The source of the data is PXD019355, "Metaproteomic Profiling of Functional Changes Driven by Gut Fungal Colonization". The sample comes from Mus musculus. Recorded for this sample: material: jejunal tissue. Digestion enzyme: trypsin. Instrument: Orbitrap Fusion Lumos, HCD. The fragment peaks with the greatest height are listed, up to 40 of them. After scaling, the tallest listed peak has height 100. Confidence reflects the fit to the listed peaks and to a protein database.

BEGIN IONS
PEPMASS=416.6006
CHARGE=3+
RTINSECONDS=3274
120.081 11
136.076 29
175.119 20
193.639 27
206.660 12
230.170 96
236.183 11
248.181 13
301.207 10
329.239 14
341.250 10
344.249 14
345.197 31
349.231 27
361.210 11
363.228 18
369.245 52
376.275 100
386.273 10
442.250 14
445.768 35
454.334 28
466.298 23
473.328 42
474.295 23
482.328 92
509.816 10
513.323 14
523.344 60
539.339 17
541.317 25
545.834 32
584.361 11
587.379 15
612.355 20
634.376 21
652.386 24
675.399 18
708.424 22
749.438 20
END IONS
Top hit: K(tmt)VGFNPK(tmt)
Conf.: toss-up, 45%
Next best: (tmt)-KVGFNPK(tmt) (long shot, 20%); (tmt)-VGIPEFK(tmt) (long shot, 10%)
Observed mass: 1246.780 Da
Assignments for the leading candidate: 120.081 = immonium F, 230.170 = intact tag, 376.275 = y1, 445.768 = y6^2, 473.328 = y2, 587.379 = y3